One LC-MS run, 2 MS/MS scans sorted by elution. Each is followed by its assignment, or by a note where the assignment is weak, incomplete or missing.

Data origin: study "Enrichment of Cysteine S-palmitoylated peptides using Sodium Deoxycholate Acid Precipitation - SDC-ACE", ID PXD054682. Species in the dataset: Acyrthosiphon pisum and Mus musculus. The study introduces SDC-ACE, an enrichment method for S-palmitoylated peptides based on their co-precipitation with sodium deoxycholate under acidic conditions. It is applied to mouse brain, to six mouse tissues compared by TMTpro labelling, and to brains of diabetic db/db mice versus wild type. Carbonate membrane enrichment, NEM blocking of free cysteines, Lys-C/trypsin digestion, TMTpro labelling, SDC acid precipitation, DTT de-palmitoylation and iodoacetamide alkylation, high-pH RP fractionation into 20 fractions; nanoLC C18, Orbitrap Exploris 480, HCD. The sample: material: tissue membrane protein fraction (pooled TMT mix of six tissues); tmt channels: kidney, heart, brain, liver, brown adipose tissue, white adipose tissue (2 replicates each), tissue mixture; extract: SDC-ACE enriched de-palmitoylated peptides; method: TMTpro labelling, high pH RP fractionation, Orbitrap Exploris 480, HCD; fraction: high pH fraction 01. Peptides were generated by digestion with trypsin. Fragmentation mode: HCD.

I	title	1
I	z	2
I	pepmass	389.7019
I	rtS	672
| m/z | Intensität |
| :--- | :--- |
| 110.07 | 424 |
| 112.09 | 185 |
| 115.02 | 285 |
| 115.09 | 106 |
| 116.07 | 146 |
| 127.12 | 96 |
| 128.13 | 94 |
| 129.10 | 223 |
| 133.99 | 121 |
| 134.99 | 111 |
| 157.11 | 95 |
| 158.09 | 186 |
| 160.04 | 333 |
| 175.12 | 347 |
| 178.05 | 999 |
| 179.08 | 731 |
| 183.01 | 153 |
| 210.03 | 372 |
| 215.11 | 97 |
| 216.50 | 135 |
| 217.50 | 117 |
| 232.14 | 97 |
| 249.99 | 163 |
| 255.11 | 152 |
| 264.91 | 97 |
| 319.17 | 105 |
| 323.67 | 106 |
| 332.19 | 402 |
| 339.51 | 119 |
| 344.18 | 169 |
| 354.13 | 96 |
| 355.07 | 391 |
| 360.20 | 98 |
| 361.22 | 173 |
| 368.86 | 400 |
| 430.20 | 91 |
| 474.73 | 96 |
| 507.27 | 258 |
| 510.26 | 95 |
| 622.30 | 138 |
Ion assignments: y(1) = 175.12, y(2) = 232.14, y(6) = 622.30, y(1)-H2O = 157.11, y(1)-NH3 = 158.09, y(2)-NH3 = 215.11, immonium R-NH3 = 112.09
Suggested sequence: REGGFGR, 0.65

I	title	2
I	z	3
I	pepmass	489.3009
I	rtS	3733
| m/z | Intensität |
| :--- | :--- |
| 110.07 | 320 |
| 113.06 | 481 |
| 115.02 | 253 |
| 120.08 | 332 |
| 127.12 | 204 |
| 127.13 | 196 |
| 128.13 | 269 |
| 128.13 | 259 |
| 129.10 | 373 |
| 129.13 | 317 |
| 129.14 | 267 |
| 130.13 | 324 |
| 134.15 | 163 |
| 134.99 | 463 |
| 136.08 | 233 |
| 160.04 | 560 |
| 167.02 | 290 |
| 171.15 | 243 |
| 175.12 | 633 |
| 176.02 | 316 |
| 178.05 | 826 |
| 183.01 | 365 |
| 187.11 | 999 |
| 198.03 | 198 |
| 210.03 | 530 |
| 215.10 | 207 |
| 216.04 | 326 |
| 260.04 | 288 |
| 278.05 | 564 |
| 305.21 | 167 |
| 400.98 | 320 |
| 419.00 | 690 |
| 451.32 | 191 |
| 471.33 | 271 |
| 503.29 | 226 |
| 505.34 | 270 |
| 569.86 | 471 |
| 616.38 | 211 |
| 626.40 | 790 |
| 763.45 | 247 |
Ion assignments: y(1) = 175.12, y(8)^2 = 505.34, y(9)^2 = 569.86, y(10)^2 = 626.40, b(2) = 215.10, a(2) = 187.11
Suggested sequence: DVLENKLLPLRR, 0.85
Mods: none | Elemental formula: C65H116N20O18 | Residues the ladder does not order: D1-V2, N5-R11